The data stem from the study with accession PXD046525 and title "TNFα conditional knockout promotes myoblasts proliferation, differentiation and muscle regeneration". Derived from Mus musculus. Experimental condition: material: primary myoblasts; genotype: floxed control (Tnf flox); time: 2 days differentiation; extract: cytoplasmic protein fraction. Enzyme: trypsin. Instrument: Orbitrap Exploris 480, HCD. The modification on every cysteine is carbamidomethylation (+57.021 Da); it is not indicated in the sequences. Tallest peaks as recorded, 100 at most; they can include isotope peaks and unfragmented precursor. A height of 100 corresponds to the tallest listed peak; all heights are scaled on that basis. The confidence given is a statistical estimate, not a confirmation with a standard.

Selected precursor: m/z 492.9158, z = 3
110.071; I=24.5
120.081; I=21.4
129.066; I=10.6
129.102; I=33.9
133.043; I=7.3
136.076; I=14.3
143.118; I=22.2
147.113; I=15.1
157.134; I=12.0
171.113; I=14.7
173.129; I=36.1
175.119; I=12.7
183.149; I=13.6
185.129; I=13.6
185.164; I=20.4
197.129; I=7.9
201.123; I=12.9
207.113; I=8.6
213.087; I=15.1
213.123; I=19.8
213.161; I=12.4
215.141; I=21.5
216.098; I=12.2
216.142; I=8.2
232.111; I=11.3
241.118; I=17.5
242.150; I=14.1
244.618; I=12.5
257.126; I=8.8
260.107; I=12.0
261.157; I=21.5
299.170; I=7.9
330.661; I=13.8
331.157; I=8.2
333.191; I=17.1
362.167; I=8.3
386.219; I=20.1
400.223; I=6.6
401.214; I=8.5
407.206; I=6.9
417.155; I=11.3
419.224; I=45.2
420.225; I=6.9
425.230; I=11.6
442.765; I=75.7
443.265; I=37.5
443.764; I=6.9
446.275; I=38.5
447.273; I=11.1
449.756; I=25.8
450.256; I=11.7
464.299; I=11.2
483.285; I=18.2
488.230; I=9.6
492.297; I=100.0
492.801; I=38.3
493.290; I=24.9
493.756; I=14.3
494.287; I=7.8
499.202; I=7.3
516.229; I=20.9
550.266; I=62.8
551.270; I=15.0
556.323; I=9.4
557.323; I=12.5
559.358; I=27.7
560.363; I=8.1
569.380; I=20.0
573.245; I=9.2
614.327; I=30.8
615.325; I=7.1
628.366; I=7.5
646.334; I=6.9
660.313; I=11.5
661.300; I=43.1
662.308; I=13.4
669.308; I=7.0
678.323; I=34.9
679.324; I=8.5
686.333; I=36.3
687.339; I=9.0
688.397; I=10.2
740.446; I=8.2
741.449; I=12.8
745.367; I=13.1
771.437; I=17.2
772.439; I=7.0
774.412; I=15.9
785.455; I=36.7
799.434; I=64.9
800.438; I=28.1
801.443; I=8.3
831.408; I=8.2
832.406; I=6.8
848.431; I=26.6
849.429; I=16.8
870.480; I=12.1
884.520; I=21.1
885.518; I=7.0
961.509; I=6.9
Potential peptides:
* AGQCVIGLQMGTNK | 0.99
Calculated monoisotopic mass: 1475.7225 Da | Matched intensity: 30% | Bond coverage: 11 of 13 | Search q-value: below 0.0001 | From protein: Calponin-2 (Cnn2, Q08093) | Residues: 161-174 | Taxon: Mus musculus
Ions assigned:
129.066: b2
129.102: y1-H2O
133.043: imm C(cam)
147.113: y1
257.126: b3
261.157: y2
299.170: GLQ internal
330.661: y6-H2O++
331.157: y6-NH3++
401.214: y4-H2O
417.155: b4
419.224: y4
420.225: y4 isotope
488.230: a5
499.202: b5-NH3
516.229: b5
550.266: y5
551.270: y5 isotope
660.313: y6-H2O
661.300: y6-NH3
662.308: y6-NH3 isotope
669.308: b7-NH3
678.323: y6
679.324: y6 isotope
686.333: b7
687.339: b7 isotope
831.408: y8-NH3
832.406: y8-NH3 isotope
848.431: y8
849.429: y8 isotope
961.509: y9